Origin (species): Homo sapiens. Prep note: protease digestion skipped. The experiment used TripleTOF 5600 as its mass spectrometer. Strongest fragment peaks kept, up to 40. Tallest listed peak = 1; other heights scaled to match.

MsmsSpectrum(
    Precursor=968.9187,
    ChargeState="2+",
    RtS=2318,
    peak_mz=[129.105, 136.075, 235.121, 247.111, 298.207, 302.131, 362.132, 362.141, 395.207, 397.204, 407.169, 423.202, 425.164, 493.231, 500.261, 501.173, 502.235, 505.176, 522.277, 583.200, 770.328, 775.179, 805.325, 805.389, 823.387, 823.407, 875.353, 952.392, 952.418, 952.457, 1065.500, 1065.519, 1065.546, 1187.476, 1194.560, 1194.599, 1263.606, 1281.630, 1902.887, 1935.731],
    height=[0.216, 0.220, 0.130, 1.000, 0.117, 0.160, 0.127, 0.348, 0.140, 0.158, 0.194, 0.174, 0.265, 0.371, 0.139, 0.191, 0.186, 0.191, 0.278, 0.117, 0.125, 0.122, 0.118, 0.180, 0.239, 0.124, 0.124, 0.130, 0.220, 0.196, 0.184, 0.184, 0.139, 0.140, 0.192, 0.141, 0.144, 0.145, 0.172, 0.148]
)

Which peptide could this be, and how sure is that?
HDGIVTAEELESYMDPM
ID confidence: very strong
Other possibilities: -

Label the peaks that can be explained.
136.075 imm Y, 247.111 y2, 302.131 int(TAE), 362.141 y3, 395.207 a4, 423.202 b4, 493.231 int(LESY), 522.277 b5, 805.389 b8-H2O, 823.387 b8, 952.418 b9, 1065.519 b10, 1194.560 b11, 1263.606 b12-H2O, 1281.630 b12

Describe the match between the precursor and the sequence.
Error -0.1 ppm vs. calculated m/z 968.9188.

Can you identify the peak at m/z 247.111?
m/z 247.111 is assigned as y2, that is, the last 2 residues (PM), charge 1+.